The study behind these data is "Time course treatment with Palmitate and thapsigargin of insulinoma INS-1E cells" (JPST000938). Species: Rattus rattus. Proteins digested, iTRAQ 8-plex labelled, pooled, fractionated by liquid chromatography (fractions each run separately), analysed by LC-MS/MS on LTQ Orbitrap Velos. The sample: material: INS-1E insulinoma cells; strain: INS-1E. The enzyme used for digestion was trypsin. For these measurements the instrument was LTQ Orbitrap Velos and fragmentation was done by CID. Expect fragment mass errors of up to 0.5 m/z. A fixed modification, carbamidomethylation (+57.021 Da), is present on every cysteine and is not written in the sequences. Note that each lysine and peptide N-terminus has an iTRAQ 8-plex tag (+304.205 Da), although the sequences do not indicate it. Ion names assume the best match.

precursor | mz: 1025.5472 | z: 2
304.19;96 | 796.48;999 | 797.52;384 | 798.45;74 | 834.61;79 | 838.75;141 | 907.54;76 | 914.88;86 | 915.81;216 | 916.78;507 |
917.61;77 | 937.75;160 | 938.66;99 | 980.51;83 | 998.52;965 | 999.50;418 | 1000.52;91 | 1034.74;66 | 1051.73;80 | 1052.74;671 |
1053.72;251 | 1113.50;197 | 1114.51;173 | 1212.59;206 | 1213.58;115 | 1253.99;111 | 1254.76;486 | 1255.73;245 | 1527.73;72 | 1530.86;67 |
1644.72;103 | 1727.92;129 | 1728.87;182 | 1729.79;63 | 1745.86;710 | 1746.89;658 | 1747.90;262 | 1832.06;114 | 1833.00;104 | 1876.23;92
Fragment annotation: y2 +ER (304.19), y6 (796.48), y8 +SD (998.52), y9 +D (1113.50), y10 +V (1212.59), y11 +K (1644.72), b2 +TK (838.75), b3 +V (937.75), b4 +D (1052.74), b6 +SD (1254.76), b8 +LY (1530.86), b11 +SEE (1876.23), y8-H2O (980.51), b4-H2O (1034.74), b10-H2O (1728.87), y6 isotope (797.52), b3 isotope (938.66), y8 isotope (999.50), b4 isotope (1053.72), y9 isotope (1114.51), y10 isotope (1213.58), b6 isotope (1255.73), b10-H2O isotope (1729.79)
Candidates:
#1 TKVDSDLYSEER (confidence 99%)
Calculated mass: 2049.0840 Da
Matched intensity: 65%
Bonds covered: 8 of 11
Protein: Interferon gamma inducible protein, isoform CRA_a (Ifi47, A6HDU9)
Order taken from the database: S5-D6, L7-Y8, S9-E10